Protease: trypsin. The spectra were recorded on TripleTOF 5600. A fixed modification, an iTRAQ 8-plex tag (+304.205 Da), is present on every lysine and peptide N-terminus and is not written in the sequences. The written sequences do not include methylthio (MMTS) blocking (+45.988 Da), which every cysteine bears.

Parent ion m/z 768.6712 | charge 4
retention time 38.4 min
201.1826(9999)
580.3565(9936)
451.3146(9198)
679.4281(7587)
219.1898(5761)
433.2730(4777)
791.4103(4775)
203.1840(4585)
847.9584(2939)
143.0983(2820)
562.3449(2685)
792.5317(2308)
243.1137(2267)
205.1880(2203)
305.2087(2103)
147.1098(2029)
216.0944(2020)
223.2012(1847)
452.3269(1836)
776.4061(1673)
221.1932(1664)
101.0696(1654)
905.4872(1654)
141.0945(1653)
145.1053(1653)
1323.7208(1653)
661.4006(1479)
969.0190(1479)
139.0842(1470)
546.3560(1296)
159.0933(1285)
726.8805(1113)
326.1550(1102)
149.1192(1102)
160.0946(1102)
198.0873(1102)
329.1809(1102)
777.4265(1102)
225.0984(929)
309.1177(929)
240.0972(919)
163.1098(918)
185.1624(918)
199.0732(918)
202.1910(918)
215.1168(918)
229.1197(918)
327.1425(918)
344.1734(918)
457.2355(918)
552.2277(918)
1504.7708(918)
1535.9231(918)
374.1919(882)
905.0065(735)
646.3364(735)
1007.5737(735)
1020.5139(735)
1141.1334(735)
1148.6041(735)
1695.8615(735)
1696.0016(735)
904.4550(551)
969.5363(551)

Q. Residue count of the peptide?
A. Length: 18 residues.

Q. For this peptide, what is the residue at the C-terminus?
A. Lysine [K].

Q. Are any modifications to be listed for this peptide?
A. The answer is no.

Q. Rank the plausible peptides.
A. QLDDKDEEINQQSQLVEK, probability 99%

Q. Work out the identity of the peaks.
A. 101.0696 immonium Q, 305.2087 intact tag, 329.1809 int SQL, 433.2730 b_1, 451.3146 y_1, 457.2355 int QSQL, 546.3560 b_2, 562.3449 y_2-H2O, 580.3565 y_2, 679.4281 y_3, 726.8805 b_7++, 776.4061 b_4, 791.4103 b_8++, 847.9584 b_9++, 969.0190 b_11++, 1323.7208 b_6

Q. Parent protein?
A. Kinesin-1 heavy chain (KIF5B, P33176), residues 431 to 448.

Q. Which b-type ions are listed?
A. b1, b2, b4, b6, b7, b8, b9 and b11.

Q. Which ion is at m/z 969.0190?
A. The peak at m/z 969.0190 belongs to b_11++, i.e. the first 11 residues (QLDDKDEEINQ), charge 2+.